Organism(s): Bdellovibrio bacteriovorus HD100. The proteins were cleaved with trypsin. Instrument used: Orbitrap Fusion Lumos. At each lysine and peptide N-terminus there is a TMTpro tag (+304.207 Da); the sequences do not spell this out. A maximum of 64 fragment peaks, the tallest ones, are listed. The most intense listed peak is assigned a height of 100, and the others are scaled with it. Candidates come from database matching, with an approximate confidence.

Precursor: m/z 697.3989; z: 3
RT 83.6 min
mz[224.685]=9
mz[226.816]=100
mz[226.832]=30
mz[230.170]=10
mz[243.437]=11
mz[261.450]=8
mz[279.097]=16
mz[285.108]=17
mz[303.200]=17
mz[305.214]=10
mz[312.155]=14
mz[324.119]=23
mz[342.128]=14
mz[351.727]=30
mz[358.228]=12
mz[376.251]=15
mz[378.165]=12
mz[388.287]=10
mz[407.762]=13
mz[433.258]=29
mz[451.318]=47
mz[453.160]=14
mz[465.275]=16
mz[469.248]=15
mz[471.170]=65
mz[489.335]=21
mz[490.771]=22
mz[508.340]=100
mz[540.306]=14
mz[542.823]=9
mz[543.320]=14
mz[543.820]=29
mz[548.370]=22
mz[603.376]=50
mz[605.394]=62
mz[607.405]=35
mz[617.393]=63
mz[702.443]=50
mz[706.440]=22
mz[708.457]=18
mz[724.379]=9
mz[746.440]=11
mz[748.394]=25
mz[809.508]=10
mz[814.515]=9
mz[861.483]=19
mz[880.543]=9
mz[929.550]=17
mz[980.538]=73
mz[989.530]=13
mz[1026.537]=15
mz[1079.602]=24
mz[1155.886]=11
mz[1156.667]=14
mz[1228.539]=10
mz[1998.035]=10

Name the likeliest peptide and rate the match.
{"GLQVYDVMATTVGK": "almost certain, 99%"}

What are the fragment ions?
m/z 508.340: y2
m/z 980.538: b6
m/z 702.443: b4
m/z 603.376: b3
m/z 451.318: y1
m/z 607.405: y3
m/z 1079.602: b7
m/z 708.457: y4
m/z 378.165: internal VYD
m/z 305.214: cleaved tag
m/z 809.508: y5
m/z 880.543: y6

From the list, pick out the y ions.
y1, y2, y3, y4, y5 and y6.

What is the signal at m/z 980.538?
It is b6 at m/z 980.538: the first 6 residues (GLQVYD), charge 1+.

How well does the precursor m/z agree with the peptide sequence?
Calculated m/z 697.3986 implies an error of +0.5 ppm.